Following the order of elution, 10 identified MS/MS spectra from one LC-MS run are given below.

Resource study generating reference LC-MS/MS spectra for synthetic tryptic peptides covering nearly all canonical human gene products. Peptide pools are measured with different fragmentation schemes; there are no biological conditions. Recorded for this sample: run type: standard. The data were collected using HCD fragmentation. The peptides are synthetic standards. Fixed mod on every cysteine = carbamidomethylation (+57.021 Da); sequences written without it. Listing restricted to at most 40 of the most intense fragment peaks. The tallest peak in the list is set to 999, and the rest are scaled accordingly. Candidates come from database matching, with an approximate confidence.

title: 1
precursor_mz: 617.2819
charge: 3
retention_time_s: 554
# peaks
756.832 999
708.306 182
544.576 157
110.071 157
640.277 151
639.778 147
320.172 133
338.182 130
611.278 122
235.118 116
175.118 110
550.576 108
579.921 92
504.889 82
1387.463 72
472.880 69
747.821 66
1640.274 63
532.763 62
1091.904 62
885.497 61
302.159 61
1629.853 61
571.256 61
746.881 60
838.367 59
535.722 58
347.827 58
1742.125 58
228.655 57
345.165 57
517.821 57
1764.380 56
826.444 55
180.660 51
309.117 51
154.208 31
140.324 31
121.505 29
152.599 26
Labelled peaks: y1 +R (175.118), y5++ (345.165), y9++ (571.256), y10++ +H (639.778), y11++ +H (708.306), y12++ +P (756.832), y12+++ (504.889), y13+++ +H (550.576), b3 +LSH (338.182), b14++ (838.367), y12-H2O++ (747.821), b3-H2O (320.172), prec-H2O+++ (611.278), int(HP) (235.118), imm(H) (110.071), y10++ isotope (640.277)
First choice: LSHPHHYSSDRENDR
Confidence: probable, 90%

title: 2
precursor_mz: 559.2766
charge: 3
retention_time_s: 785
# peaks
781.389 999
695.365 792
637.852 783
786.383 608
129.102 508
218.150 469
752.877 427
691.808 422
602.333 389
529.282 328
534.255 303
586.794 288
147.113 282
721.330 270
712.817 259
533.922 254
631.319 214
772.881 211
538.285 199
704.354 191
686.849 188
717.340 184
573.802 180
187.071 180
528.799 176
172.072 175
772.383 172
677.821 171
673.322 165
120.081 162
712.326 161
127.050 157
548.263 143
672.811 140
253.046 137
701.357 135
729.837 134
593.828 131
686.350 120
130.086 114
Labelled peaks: y1 +K (147.113), y2 +A (218.150), y6 (701.357), y9++ +AKR (528.799), y10++ +F (602.333), y11++ +A (637.852), y12++ +D (695.365), y13++ +D (752.877), y14++ +G (781.389), b2 +NG (172.072), b13++ (729.837), y1-H2O (129.102), y1-NH3 (130.086), y12-NH3++ (686.849), y14-H2O++ (772.383), y14-NH3++ (772.881), b13-NH3++ (721.330), int(DA) (187.071), imm(F) (120.081)
First choice: NGDDAFAKRPRDDAK
Confidence: confident, 99%

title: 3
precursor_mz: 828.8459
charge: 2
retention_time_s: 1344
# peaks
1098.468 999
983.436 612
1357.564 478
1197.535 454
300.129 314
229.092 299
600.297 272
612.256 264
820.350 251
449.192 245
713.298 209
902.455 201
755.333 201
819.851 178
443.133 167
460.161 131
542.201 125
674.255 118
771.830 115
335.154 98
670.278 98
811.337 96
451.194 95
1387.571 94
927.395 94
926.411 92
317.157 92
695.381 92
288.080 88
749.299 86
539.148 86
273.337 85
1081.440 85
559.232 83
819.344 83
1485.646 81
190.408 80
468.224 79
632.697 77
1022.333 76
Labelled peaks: y2 +CR (335.154), y3 +N (449.192), y4 +Y (612.256), y5 +T (713.298), y7 +VN (926.411), y8 +G (983.436), y9 +D (1098.468), y10 +V (1197.535), y11 +C (1357.564), y13 +GA (1485.646), y14++ +G (771.830), b3 +NGG (229.092), b4 +A (300.129), b5 +C (460.161), b6 +V (559.232), b7 +D (674.255), y9-NH3 (1081.440), y11-H2O++ (670.278), b5-NH3 (443.133), b6-NH3 (542.201), prec-H2O++ (819.851), prec-H2O++ isotope (820.350)
First choice: NGGACVDGVNTYNCR
Confidence: confident, 99%

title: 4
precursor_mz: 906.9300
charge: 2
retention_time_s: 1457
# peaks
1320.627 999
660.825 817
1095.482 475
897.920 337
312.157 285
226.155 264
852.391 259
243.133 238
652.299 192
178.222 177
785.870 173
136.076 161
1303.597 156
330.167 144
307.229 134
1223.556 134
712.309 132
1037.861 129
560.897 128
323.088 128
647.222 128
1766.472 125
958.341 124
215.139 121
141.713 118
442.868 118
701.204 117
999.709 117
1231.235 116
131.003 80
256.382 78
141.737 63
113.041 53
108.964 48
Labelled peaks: y7 (852.391), y9 +NE (1095.482), y10 +K (1223.556), y11 +P (1320.627), y11++ (660.825), y13++ +SY (785.870), b2 +EL (243.133), b3 +S (330.167), y11-NH3 (1303.597), y11-NH3++ (652.299), b3-H2O (312.157), a2 (215.139), prec-H2O++ (897.920), int(PK) (226.155), imm(Y) (136.076)
First choice: ELSYPKNESFNNQSR
Confidence: probable, 90%

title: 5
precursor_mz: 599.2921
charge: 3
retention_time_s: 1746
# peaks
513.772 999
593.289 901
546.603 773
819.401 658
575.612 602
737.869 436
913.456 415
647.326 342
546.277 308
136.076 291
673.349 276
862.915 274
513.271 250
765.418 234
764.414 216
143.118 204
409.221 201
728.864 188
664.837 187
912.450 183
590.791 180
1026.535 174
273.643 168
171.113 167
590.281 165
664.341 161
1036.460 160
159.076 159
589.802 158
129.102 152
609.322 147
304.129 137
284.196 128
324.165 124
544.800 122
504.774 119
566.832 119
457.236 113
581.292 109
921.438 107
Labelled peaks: y3 +SFR (409.221), y4 +H (546.277), y4++ (273.643), y5 +T (647.326), y5++ (324.165), y9++ (544.800), y10++ +E (609.322), y11++ +Q (673.349), y12++ +E (737.869), y13++ +Y (819.401), y13+++ (546.603), y14++ +S (862.915), y14+++ (575.612), b2 +AS (159.076), b9 (1036.460), y11-H2O++ (664.341), y11-NH3++ (664.837), y12-H2O++ (728.864), b3-H2O (304.129), prec-H2O+++ (593.289), imm(Y) (136.076)
First choice: ASYEQEKEALTHSFR
Confidence: confident, 99%

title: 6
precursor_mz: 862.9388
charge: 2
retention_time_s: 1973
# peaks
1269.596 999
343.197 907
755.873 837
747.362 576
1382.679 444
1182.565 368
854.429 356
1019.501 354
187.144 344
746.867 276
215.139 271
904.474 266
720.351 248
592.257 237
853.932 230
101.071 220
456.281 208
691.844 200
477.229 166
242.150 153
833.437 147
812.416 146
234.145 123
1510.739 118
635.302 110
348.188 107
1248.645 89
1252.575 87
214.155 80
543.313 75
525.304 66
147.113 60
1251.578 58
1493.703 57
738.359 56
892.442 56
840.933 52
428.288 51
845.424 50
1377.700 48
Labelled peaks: y1 +K (147.113), y2 +S (234.145), y3 +N (348.188), y4 +E (477.229), y5 +D (592.257), y6 +K (720.351), y7 +L (833.437), y8 +A (904.474), y9 +D (1019.501), y10 +Y (1182.565), y11 +S (1269.596), y11++ (635.302), y12 +I (1382.679), y12++ (691.844), y13 +Q (1510.739), y13++ (755.873), y14++ +L (812.416), b2 +TL (215.139), b3 +Q (343.197), b4 +I (456.281), b5 +S (543.313), b8 +YDA (892.442), b11 +LKD (1248.645), b12 +E (1377.700), y11-H2O (1251.578), y11-NH3 (1252.575), y13-NH3 (1493.703), y13-H2O++ (746.867), y13-NH3++ (747.362), b5-H2O (525.304), a2 (187.144), a4 (428.288), prec-H2O++ (853.932), prec-NH3++ (854.429), int(LQ-CO) (214.155), int(LQ) (242.150), imm(Q) (101.071)
First choice: TLQISYDALKDENSK
Confidence: confident, 99%

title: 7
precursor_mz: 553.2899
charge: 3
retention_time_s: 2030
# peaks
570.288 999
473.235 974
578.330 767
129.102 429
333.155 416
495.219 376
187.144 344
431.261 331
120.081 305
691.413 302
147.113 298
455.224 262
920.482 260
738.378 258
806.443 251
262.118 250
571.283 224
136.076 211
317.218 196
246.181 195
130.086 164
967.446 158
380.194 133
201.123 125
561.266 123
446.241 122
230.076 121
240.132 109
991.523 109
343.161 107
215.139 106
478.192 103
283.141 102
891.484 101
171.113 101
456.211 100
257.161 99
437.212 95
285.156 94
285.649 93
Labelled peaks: y1 +K (147.113), y2 +V (246.181), y3 +A (317.218), y4 +N (431.261), y5 +F (578.330), y6 +L (691.413), y7 +D (806.443), y8 +N (920.482), y9 +A (991.523), b2 +KQ (257.161), b4 +SE (473.235), b5 +P (570.288), b5++ (285.649), b7 +PA (738.378), b9 +ND (967.446), y1-H2O (129.102), y1-NH3 (130.086), b2-NH3 (240.132), b2-H2O++ (120.081), b4-H2O (455.224), b4-NH3 (456.211), int(AV) (171.113), int(ND) (230.076), int(FN) (262.118), int(PAN) (283.141), int(NAV) (285.156), int(FNA) (333.155), int(NDL) (343.161), int(PPAN) (380.194), int(LFNA) (446.241), int(PPAND) (495.219)
First choice: KQSEPPANDLFNAVK
Confidence: confident, 99%

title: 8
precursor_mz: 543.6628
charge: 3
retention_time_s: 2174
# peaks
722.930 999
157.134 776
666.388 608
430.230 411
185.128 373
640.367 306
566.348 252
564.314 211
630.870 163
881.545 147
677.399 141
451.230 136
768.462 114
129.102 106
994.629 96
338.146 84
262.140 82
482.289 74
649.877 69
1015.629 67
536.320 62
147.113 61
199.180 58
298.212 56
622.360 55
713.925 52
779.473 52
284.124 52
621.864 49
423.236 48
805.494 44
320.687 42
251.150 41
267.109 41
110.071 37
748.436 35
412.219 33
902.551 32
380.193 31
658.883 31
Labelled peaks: y1 +K (147.113), y2 +D (262.140), y4 +PA (430.230), y6 +PL (640.367), y6++ (320.687), y7 +K (768.462), y8 +L (881.545), y9 +L (994.629), y10++ +H (566.348), y11++ +E (630.870), y12++ +A (666.388), y13++ +L (722.930), y13+++ (482.289), y14++ +L (779.473), b2 +AL (185.128), b3 +L (298.212), b7 (748.436), y1-H2O (129.102), y4-H2O (412.219), y6-H2O (622.360), y11-H2O++ (621.864), y13-H2O++ (713.925), a2 (157.134), int(HL) (251.150), int(EH) (267.109), int(PAD) (284.124), int(AEH) (338.146), int(EHL) (380.193), int(LAEH) (451.230), imm(H) (110.071)
First choice: ALLAEHLLKPLPADK
Confidence: confident, 99%

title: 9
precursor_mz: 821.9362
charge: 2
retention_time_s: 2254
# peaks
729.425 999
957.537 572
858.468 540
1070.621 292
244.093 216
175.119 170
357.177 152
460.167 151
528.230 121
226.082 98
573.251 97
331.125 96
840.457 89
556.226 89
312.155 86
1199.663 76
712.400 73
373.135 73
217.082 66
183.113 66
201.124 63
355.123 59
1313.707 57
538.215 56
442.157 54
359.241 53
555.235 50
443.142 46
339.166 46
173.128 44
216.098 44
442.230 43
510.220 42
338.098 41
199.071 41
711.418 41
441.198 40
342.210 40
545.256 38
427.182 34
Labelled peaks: y1 +R (175.119), y3 +AL (359.241), y7 (729.425), y8 +E (858.468), y9 +V (957.537), y10 +L (1070.621), y11 +E (1199.663), y12 +N (1313.707), b2 +IS (201.124), b5 +ENE (573.251), y3-NH3 (342.210), y7-H2O (711.418), y7-NH3 (712.400), y8-H2O (840.457), b2-H2O (183.113), b3-H2O (312.155), b4-NH3 (427.182), b5-NH3 (556.226), a2 (173.128), a5 (545.256), int(SE-H2O) (199.071), int(EN-CO) (216.098), int(SE) (217.082), int(EN-H2O) (226.082), int(EN) (244.093), int(SEN) (331.125), int(NEL-H2O) (339.166), int(ENE-H2O) (355.123), int(NEL) (357.177), int(ENE) (373.135), int(PSSVA) (442.230), int(SENE) (460.167)
First choice: ISENELVEPSSVALR
Confidence: confident, 99%

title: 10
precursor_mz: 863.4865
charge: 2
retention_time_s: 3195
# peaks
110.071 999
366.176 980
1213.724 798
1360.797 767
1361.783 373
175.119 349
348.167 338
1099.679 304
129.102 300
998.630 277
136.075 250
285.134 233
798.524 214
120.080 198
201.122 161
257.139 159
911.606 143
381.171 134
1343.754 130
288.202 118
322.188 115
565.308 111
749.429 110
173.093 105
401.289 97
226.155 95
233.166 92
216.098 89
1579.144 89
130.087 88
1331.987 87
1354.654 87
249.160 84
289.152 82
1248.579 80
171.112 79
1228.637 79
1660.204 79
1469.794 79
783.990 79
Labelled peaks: y1 +R (175.119), y2 +L (288.202), y3 +I (401.289), y7 (798.524), y8 +I (911.606), y9 +S (998.630), y10 +T (1099.679), y11 +N (1213.724), y12 +F (1360.797), y13++ +H (749.429), b3 +DLH (366.176), y12-NH3 (1343.754), b3-H2O (348.167), a2 (201.122), int(NT) (216.098), int(HF-CO) (257.139), int(HF) (285.134), imm(H) (110.071), imm(F) (120.080)
First choice: DLHFNTSIANLVILR
Confidence: confident, 99%